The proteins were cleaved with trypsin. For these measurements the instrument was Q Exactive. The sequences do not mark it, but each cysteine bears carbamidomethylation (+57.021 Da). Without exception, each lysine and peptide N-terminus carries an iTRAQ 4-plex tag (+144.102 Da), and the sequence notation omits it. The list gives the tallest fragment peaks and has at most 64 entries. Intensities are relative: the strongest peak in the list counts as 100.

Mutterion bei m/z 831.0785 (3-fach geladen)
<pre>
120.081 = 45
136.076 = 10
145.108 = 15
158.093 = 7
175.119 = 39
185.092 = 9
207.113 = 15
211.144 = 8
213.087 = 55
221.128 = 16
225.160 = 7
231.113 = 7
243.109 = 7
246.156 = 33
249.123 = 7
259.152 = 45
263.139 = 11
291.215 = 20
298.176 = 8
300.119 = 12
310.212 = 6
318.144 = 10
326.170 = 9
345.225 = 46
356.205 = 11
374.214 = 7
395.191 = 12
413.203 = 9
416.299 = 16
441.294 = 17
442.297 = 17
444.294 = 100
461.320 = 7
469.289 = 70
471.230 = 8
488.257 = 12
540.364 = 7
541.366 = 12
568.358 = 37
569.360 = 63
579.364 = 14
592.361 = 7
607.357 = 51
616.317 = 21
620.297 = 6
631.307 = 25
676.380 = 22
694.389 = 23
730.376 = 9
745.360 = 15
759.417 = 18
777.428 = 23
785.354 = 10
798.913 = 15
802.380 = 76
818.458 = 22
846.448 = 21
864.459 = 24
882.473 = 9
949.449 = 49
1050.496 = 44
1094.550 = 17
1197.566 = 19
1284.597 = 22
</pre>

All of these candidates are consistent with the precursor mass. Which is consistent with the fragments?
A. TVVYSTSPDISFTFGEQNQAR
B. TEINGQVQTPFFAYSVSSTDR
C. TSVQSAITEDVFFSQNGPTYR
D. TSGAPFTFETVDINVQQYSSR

Answer: A
Matched b and y ions stand at 17 for A, 2 for B, 2 for C and 3 for D.

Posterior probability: 99%
Ion assignments: {"444.294": "b3", "802.380": "y7", "213.087": "int. PD", "607.357": "b4", "949.449": "y8", "345.225": "b2", "120.081": "imm. F", "1050.496": "y9", "175.119": "y1", "246.156": "b1", "864.459": "b7-H2O", "694.389": "b5", "777.428": "b6-H2O", "1284.597": "y11", "676.380": "b5-H2O", "616.317": "y5", "1197.566": "y10", "1094.550": "b9", "416.299": "a3", "221.128": "int. FT-CO", "145.108": "intact tag", "745.360": "y6", "579.364": "a4", "300.119": "int. SPD", "488.257": "y4", "356.205": "y3-H2O", "263.139": "int. VY", "136.076": "imm. Y", "785.354": "y7-NH3", "185.092": "int. SP", "326.170": "int. PDI", "413.203": "int. SPDI", "882.473": "b7", "471.230": "y4-NH3", "231.113": "int. FT-H2O", "249.123": "int. FT", "374.214": "y3", "158.093": "y1-NH3", "243.109": "int. QN"}